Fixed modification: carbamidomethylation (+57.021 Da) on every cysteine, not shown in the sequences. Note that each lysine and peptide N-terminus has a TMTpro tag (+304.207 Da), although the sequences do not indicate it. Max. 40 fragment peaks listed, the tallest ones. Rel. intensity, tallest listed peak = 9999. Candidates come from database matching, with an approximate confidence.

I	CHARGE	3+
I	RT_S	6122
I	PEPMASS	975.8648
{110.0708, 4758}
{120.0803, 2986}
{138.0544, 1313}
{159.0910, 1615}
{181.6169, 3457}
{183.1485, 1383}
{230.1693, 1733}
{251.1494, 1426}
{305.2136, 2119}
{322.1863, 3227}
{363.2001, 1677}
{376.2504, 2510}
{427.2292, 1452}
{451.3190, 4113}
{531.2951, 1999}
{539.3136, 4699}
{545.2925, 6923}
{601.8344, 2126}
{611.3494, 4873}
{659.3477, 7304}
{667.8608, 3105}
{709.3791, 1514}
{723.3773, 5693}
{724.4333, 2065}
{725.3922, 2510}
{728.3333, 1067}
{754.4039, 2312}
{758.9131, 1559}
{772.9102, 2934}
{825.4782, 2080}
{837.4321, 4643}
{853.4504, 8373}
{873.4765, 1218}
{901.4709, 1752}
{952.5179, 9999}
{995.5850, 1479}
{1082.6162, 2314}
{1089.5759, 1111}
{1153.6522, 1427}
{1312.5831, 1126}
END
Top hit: AYWQVHLDQVEVASGLTLCK
Match confidence: 99%
Mods: only the fixed ones
Formula: C120[13C]14H211N29[15N]4O37S
Calculated monoisotopic mass: 2924.5715 Da
Share of listed intensity explained: 73%
Cleavages seen: 18 of 19
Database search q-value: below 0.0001
Protein: Cathepsin D (CTSD, P07339)
Location: 268-287
What each peak is:
mz,ion
451.32,y1 +K
611.35,y2 +C
724.43,y3 +L
825.48,y4 +T
995.59,y6 +GL
1082.62,y7 +S
1153.65,y8 +A
376.25,b1 +A
539.31,b2 +Y
725.39,b3 +W
853.45,b4 +Q
952.52,b5 +V
1089.58,b6 +H
545.29,b6 2+
601.83,b7 2+ +L
659.35,b8 2+ +D
723.38,b9 2+ +Q
772.91,b10 2+ +V
837.43,b11 2+ +E
251.15,int HL
110.07,immonium H
159.09,immonium W
305.21,cleaved tag

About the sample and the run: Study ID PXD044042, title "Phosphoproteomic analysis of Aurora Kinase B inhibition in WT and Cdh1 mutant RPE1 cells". The sample analysed here came from Homo sapiens. Cleavage enzyme: trypsin. MS instrument: Orbitrap Eclipse | fragmentation: HCD.